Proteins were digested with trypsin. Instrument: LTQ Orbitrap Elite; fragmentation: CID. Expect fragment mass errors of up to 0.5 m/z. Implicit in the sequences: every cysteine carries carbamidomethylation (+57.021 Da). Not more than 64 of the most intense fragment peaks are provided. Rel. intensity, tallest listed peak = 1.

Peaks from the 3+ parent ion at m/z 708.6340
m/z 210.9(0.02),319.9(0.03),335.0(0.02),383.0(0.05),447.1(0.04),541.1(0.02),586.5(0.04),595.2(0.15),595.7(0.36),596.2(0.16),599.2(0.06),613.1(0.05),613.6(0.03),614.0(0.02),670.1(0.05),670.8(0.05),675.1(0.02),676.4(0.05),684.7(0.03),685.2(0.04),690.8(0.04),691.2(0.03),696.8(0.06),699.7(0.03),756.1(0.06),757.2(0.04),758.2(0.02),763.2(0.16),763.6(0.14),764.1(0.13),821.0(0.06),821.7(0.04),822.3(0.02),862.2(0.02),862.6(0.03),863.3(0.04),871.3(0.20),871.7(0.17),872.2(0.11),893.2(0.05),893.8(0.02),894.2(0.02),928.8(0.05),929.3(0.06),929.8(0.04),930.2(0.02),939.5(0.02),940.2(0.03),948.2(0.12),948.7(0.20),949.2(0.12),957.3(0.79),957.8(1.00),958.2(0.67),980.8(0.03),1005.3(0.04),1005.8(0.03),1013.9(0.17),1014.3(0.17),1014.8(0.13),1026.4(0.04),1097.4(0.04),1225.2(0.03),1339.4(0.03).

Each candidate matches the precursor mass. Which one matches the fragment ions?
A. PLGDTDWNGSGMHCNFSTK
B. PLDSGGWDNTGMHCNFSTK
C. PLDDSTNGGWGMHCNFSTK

A

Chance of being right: 99%
Fragment assignments:
m/z 335.0: y3
m/z 596.2: y5
m/z 893.2: y7
m/z 541.1: y9 2+
m/z 613.1: y11 2+
m/z 1339.4: y12
m/z 670.1: y12 2+
m/z 763.2: y13 2+
m/z 821.0: y14 2+
m/z 871.7: y15 2+
m/z 928.8: y16 2+
m/z 957.8: y17 2+
m/z 1014.3: y18 2+
m/z 383.0: b4
m/z 599.2: b6
m/z 684.7: b13 2+
m/z 821.7: b15 2+
m/z 948.2: y17-H2O 2+